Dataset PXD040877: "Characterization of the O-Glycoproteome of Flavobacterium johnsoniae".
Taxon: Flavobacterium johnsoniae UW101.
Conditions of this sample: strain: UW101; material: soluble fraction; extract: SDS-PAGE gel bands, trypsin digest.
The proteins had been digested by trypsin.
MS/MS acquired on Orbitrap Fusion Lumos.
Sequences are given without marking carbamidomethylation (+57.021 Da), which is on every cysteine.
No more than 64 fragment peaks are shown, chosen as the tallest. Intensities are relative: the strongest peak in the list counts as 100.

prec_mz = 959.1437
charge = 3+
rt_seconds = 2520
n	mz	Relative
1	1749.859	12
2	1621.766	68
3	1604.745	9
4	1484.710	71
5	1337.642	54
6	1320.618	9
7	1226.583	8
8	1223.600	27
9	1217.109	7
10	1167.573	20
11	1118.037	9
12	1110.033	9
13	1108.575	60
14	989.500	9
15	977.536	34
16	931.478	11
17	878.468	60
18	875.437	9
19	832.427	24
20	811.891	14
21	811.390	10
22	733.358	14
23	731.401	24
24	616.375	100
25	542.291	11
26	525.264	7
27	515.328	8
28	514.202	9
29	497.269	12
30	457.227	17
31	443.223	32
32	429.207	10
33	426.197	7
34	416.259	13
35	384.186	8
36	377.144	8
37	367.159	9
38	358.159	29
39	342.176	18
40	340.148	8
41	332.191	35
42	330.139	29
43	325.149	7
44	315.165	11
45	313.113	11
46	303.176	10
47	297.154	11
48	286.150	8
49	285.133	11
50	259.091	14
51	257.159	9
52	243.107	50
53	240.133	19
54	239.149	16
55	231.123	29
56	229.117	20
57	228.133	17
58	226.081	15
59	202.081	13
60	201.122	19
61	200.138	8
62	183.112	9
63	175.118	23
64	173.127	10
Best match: LSNQVVEEVQKHFNDMVFDTVIQR (0.99)
Modified residues: none
Formula: C126H199N35O40S
Mass error: -8.4 ppm
Share of listed intensity explained: 82%
Bonds covered: 19 of 23
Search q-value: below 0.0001
From protein: Cobyrinic acid a,c-diamide synthase (Fjoh_0202, A5FNH7)
Location: 192-215
Organism: Flavobacterium johnsoniae
Measured neutral mass: 2874.409 Da
Order taken from the database: L1-S2, E7-Q10
Ion assignments: 175.118 y1+, 303.176 y2+, 416.259 y3+, 515.328 y4+, 616.375 y5+, 731.401 y6+, 878.468 y7+, 977.536 y8+, 1108.575 y9+, 1223.600 y10+, 1337.642 y11+, 1484.710 y12+, 1621.766 y13+, 811.390 y13++, 1749.859 y14+, 875.437 y14++, 1118.037 y18++, 1167.573 y19++, 1217.109 y20++, 201.122 b2+, 315.165 b3+, 443.223 b4+, 542.291 b5+, 286.150 y2-NH3+, 1320.618 y11-NH3+, 1604.745 y13-NH3+, 183.112 b2-H2O+, 297.154 b3-H2O+, 426.197 b4-NH3+, 525.264 b5-NH3+, 173.127 a2+, 200.138 int. QV-CO, 202.081 int. SN, 228.133 int. QV, 229.117 int. VE, 243.107 int. NQ, 257.159 int. QK, 259.091 int. EE, 285.133 int. HF, 330.139 int. SNQ, 340.148 int. VEE-H2O, 342.176 int. NQV, 358.159 int. VEE, 377.144 int. FND, 429.207 int. SNQV, 457.227 int. VVEE, 514.202 int. HFND, 811.891 y13++ isotope